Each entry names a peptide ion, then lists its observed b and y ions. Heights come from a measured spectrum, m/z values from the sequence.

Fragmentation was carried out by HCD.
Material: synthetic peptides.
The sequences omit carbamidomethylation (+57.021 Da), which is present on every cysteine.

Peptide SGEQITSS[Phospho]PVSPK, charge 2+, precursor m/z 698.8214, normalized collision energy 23
(145.061, 7) "b_2"
(147.113, 6) "y_1"
(244.166, 60) "y_2"
(274.103, 17) "b_3"
(331.198, 42) "y_3"
(402.162, 52) "b_4"
(515.246, 68) "b_5"
(527.319, 35) "y_5"
(562.273, 34) "y_10(2+)"
(616.294, 35) "b_6"
(626.795, 9) "y_11(2+)"
(781.349, 42) "y_7"
(882.397, 100) "y_8"
(995.481, 51) "y_9"
(1066.445, 10) "b_10"
(1153.477, 14) "b_11"

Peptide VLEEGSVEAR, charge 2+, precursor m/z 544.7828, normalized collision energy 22
(175.119, 2) "y_1"
(213.160, 67) "b_2"
(246.156, 7) "y_2"
(342.202, 18) "b_3"
(375.199, 11) "y_3"
(438.707, 21) "y_8(2+)"
(471.245, 14) "b_4"
(474.267, 8) "y_4"
(495.249, 20) "y_9(2+)"
(528.266, 3) "b_5"
(561.299, 9) "y_5"
(615.298, 2) "b_6"
(618.321, 38) "y_6"
(714.367, 1) "b_7"
(747.363, 40) "y_7"
(843.409, 2) "b_8"
(876.406, 100) "y_8"
(989.490, 7) "y_9"

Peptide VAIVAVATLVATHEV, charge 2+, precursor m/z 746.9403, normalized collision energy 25
(171.113, 25) "b_2"
(247.129, 5) "y_2"
(284.197, 75) "b_3"
(383.265, 40) "b_4"
(384.188, 23) "y_3"
(454.302, 74) "b_5"
(485.235, 22) "y_4"
(553.371, 44) "b_6"
(556.273, 52) "y_5"
(624.408, 23) "b_7"
(655.341, 54) "y_6"
(688.401, 5) "b_14(2+)"
(697.406, 3) "y_14(2+)"
(725.456, 11) "b_8"
(768.425, 29) "y_7"
(838.540, 15) "b_9"
(869.473, 63) "y_8"
(937.608, 14) "b_10"
(940.510, 100) "y_9"
(1008.645, 4) "b_11"
(1039.578, 73) "y_10"
(1110.615, 87) "y_11"
(1209.684, 37) "y_12"
(1246.752, 3) "b_13"
(1322.768, 8) "y_13"

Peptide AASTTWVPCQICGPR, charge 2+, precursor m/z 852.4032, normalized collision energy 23
(329.193, 2) "y_3"
(432.209, 3) "b_5"
(489.224, 3) "y_4"
(494.229, 2) "y_8(2+)"
(602.308, 1) "y_5"
(618.288, 8) "b_6"
(687.326, 1) "y_11(2+)"
(717.357, 19) "b_7"
(890.397, 1) "y_7"
(987.450, 100) "y_8"
(1086.518, 20) "y_9"
(1272.598, 9) "y_10"
(1373.645, 2) "y_11"

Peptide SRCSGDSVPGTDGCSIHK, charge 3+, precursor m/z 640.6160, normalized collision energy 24
(147.113, 3) "y_1"
(375.645, 6) "b_7(2+)"
(425.180, 6) "b_8(2+)"
(459.211, 2) "y_8(2+)"
(536.248, 100) "y_10(2+)"
(585.782, 2) "y_11(2+)"
(663.252, 3) "b_6"
(701.340, 3) "y_6"
(750.284, 17) "b_7"
(816.367, 5) "y_7"
(849.352, 53) "b_8"
(887.368, 2) "b_17(2+)"
(917.415, 2) "y_8"
(974.436, 5) "y_9"
(1071.489, 31) "y_10"

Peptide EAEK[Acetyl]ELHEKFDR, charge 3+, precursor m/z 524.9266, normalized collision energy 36
(175.119, 55) "y_1"
(201.087, 9) "b_2"
(283.158, 2) "y_4(2+)"
(290.146, 10) "y_2"
(347.680, 2) "y_5(2+)"
(416.209, 100) "y_6(2+)"
(437.214, 39) "y_3"
(440.214, 2) "b_7(2+)"
(472.751, 47) "y_7(2+)"
(537.272, 57) "y_8(2+)"
(565.309, 55) "y_4"
(622.325, 83) "y_9(2+)"
(686.846, 30) "y_10(2+)"
(694.352, 79) "y_5"
(722.365, 11) "y_11(2+)"
(831.411, 50) "y_6"
(944.495, 21) "y_7"
(1073.537, 13) "y_8"

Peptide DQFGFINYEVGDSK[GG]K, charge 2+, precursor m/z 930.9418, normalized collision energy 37
(147.113, 5) "y_1"
(244.093, 100) "b_2"
(389.251, 40) "y_2"
(391.161, 14) "b_3"
(448.183, 22) "b_4"
(476.283, 64) "y_3"
(591.310, 19) "y_4"
(595.251, 7) "b_5"
(648.331, 53) "y_5"
(747.400, 33) "y_6"
(876.442, 14) "y_7"
(1039.505, 17) "y_8"
(1153.548, 18) "y_9"
(1266.632, 7) "y_10"
(1470.722, 4) "y_12"

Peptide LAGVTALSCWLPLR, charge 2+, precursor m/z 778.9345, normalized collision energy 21
(175.119, 5) "y_1"
(185.128, 5) "b_2"
(242.150, 9) "b_3"
(288.203, 1) "y_2"
(341.218, 24) "b_4"
(385.256, 100) "y_3"
(442.266, 11) "b_5"
(498.340, 18) "y_4"
(513.303, 18) "b_6"
(608.829, 4) "y_10(2+)"
(626.387, 18) "b_7"
(658.363, 2) "y_11(2+)"
(684.419, 9) "y_5"
(686.874, 7) "y_12(2+)"
(713.419, 5) "b_8"
(722.392, 3) "y_13(2+)"
(844.450, 16) "y_6"
(873.450, 3) "b_9"
(931.482, 38) "y_7"
(1044.566, 21) "y_8"
(1059.529, 7) "b_10"
(1115.603, 16) "y_9"
(1172.613, 24) "b_11"
(1216.651, 36) "y_10"
(1372.741, 3) "y_12"
(1382.750, 2) "b_13"

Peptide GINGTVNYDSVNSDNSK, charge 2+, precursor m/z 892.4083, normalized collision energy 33
(147.113, 6) "y_1"
(171.113, 20) "b_2"
(234.145, 14) "y_2"
(285.156, 17) "b_3"
(342.177, 12) "b_4"
(348.188, 31) "y_3"
(443.225, 9) "b_5"
(463.215, 24) "y_4"
(542.293, 3) "b_6"
(550.247, 46) "y_5"
(656.336, 2) "b_7"
(664.290, 85) "y_6"
(763.358, 25) "y_7"
(819.400, 3) "b_8"
(850.390, 71) "y_8"
(965.417, 88) "y_9"
(1128.480, 60) "y_10"
(1242.523, 100) "y_11"
(1341.592, 39) "y_12"
(1442.639, 8) "y_13"
(1499.661, 11) "y_14"
(1613.704, 1) "y_15"